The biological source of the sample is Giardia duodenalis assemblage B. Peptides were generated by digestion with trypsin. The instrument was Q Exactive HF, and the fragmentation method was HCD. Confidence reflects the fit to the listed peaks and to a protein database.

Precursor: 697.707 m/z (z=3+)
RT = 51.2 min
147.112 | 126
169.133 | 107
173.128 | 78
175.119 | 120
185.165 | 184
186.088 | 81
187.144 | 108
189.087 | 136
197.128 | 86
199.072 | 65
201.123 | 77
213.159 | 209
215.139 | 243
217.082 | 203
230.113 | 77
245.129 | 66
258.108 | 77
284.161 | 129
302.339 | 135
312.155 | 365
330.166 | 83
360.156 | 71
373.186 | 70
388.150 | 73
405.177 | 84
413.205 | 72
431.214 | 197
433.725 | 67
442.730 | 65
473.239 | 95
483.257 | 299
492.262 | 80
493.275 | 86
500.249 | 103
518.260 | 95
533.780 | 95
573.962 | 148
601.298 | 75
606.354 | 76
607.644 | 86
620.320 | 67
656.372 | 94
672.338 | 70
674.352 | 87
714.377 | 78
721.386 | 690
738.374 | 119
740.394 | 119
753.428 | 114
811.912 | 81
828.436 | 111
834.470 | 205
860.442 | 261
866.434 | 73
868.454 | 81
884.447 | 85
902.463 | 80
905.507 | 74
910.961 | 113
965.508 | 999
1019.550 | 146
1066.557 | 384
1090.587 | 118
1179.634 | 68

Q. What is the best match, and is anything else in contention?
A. {"QEFLPVSTVANALPTQTFK": 0.99}

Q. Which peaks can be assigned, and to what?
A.
721.386  y6
834.470  y7
1019.550  y9
284.161  int(PVS)
147.112  y1
1090.587  y10
500.249  b4-H2O
518.260  b4
884.447  b8-H2O
405.177  b3
902.463  b8
714.377  b6
230.113  a2
258.108  b2
905.507  y8
388.150  b3-NH3
Likely co-fragmented peptide: DTITPDFLQAFK/2 at m/z 698.36, with b2 217.082, b3 330.166, b4 431.214, y4 493.275, y6 753.428, y7 868.454, y8 965.508, y9 1066.557, y10 1179.634